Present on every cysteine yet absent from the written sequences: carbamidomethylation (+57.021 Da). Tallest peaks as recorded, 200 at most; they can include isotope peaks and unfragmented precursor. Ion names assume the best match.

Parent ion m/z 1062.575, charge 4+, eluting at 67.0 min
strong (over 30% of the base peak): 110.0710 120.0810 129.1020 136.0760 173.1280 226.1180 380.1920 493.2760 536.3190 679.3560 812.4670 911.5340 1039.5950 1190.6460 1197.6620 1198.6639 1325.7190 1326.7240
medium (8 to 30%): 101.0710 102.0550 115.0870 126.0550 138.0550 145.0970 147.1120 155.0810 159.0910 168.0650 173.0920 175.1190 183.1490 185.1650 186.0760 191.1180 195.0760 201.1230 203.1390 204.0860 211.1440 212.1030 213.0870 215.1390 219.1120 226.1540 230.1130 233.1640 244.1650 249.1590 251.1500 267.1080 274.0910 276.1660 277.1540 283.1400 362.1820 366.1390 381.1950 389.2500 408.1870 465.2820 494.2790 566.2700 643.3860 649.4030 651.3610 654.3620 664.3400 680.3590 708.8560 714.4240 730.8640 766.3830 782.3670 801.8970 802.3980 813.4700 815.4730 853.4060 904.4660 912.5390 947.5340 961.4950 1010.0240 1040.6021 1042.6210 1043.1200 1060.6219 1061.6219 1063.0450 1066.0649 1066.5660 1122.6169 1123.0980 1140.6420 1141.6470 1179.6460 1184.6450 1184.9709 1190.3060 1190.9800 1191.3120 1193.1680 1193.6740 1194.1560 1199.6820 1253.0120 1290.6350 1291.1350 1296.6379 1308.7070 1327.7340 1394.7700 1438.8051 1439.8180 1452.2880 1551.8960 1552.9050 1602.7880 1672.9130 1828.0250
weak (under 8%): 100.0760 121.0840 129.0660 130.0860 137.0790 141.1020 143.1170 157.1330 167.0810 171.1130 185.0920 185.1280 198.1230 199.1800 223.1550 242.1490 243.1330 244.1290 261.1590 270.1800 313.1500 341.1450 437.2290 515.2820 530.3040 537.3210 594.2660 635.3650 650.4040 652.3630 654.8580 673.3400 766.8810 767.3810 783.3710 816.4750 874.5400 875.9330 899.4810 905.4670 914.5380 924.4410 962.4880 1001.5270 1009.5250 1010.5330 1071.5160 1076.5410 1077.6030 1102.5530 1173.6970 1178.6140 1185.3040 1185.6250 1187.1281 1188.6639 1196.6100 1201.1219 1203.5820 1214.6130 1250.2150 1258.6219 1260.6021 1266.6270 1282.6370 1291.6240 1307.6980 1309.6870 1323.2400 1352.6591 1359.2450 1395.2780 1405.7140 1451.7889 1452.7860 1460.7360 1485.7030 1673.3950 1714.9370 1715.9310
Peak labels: {"175.1190": "y1 +R", "276.1660": "y2 +T", "389.2500": "y3 +L", "536.3190": "y4 +F", "649.4030": "y5 +I", "812.4670": "y6 +Y", "911.5340": "y7 +V", "1039.5950": "y8 +Q", "1140.6420": "y9 +T", "1197.6620": "y10 +G", "1325.7190": "y11 +Q", "1438.8051": "y12 +I", "1551.8960": "y13 +L", "1714.9370": "y14 +Y", "1828.0250": "y15 +L", "1042.6210": "y17 2+ +KK", "1193.1680": "y19 2+ +WD", "1323.2400": "y21 2+ +FL", "1451.7889": "y24 2+ +DAA", "1190.3060": "y31 3+", "243.1330": "b2 +IE", "380.1920": "b3 +H", "493.2760": "b4 +L", "679.3560": "b5 +W", "904.4660": "b7 +PQ", "961.4950": "b8 +G", "730.8640": "b13 2+", "766.3830": "b14 2+ +A", "1602.7880": "b15 +A", "801.8970": "b15 2+", "1179.6460": "y10-H2O", "1307.6980": "y11-H2O", "654.3620": "y11-H2O 2+", "1184.6450": "y19-NH3 2+", "362.1820": "b3-H2O", "664.3400": "b12-H2O 2+", "215.1390": "a2", "465.2820": "a4", "651.3610": "a5", "155.0810": "int. GP", "167.0810": "int. PS-H2O", "173.1280": "int. TV-CO", "185.0920": "int. PS", "191.1180": "int. AF-CO", "198.1230": "int. PQ-CO", "201.1230": "int. TV", "212.1030": "int. TQ-H2O", "219.1120": "int. AF", "223.1550": "int. HL-CO", "226.1180": "int. PQ", "230.1130": "int. TQ", "233.1640": "int. FL-CO", "242.1490": "int. IQ", "244.1290": "int. DK", "249.1590": "int. LY-CO", "251.1500": "int. HL", "261.1590": "int. FL", "267.1080": "int. EH", "277.1540": "int. LY", "283.1400": "int. PQG", "437.2290": "int. HLW", "566.2700": "int. EHLW", "101.0710": "imm. Q", "102.0550": "imm. E", "110.0710": "imm. H", "120.0810": "imm. F", "136.0760": "imm. Y", "159.0910": "imm. W", "121.0840": "imm. F iso1", "137.0790": "imm. Y iso1", "381.1950": "b3 iso1", "494.2790": "b4 iso1", "537.3210": "y4 iso1", "650.4040": "y5 iso1", "652.3630": "a5 iso1", "654.8580": "y11-H2O 2+ iso1", "680.3590": "b5 iso1", "766.8810": "b14 2+ iso1", "767.3810": "b14 2+ iso2", "802.3980": "b15 2+ iso1", "813.4700": "y6 iso1", "905.4670": "b7 iso1", "912.5390": "y7 iso1", "1040.6021": "y8 iso1", "1043.1200": "y17 2+ iso1", "1141.6470": "y9 iso1", "1190.6460": "y31 3+ iso1", "1190.9800": "y31 3+ iso2", "1191.3120": "y31 3+ iso3", "1193.6740": "y19 2+ iso1", "1198.6639": "y10 iso1", "1326.7240": "y11 iso1", "1327.7340": "y11 iso2", "1439.8180": "y12 iso1", "1452.2880": "y24 2+ iso1", "1452.7860": "y24 2+ iso2", "1552.9050": "y13 iso1", "1715.9310": "y14 iso1"}
ID: IEHLWPQGPSTVDAAFLWDKKLYLIQGTQVYIFLTR
Probability: 99%
Molecular formula: C203H304N48O52; Theoretical neutral mass: 4246.2619 Da; Intensity explained: 66%; Backbone bonds with an ion: 27 of 35; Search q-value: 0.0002; Measured neutral mass: 4246.271 Da

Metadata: The digestion used trypsin. Instrument of acquisition: Q Exactive HF-X.